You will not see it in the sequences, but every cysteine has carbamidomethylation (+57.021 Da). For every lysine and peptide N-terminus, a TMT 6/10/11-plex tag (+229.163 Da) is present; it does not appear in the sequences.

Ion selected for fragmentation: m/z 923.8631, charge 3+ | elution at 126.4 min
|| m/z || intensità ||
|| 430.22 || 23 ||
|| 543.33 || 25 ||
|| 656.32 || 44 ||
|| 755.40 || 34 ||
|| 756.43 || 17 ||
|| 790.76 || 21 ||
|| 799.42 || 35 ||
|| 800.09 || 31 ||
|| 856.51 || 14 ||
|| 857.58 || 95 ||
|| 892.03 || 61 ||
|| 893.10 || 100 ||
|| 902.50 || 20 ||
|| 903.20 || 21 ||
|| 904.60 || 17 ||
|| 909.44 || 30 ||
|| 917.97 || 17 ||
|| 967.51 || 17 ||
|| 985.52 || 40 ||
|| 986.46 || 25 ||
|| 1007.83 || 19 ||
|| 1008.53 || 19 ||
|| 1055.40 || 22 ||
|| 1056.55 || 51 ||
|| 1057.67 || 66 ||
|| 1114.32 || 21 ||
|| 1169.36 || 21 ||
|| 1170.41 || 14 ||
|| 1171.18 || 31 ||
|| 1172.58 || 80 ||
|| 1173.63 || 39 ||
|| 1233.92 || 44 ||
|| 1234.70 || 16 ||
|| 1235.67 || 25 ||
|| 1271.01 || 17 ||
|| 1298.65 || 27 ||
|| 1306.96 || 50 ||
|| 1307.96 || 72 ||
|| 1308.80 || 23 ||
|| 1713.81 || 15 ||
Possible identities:
1) AELLVTEAPSKPITVTVEEQ(+0.98)R: good, 90%
Matched intensity: 70%
Organism: Homo sapiens
Neutral mass: 2768.567 Da
Fragment ions: 1172.58 y10; 1713.81 y13; 857.58 y13²⁺; 893.10 y14²⁺; 1007.83 y16²⁺; 1057.67 y17²⁺; 1114.32 y18²⁺; 1235.67 y20²⁺; 430.22 b2; 543.33 b3; 656.32 b4; 755.40 b5; 856.51 b6; 985.52 b7; 1056.55 b8; 799.42 b11²⁺; 904.60 b13²⁺; 1055.40 b16²⁺; 1169.36 b18²⁺; 1233.92 b19²⁺; 1298.65 b20²⁺; 967.51 b7-H2O; 790.76 b11-H2O²⁺ or b11-NH3²⁺; 917.97 p-H2O³⁺; 756.43 b5 isotope; 986.46 b7 isotope; 1173.63 y10 isotope

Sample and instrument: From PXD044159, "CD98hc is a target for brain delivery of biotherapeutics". The sample under study is from Homo sapiens. Proteins were digested with trypsin. Precursors were fragmented using CID; instrument: Orbitrap Fusion. Fragment m/z values are accurate only to about 0.5.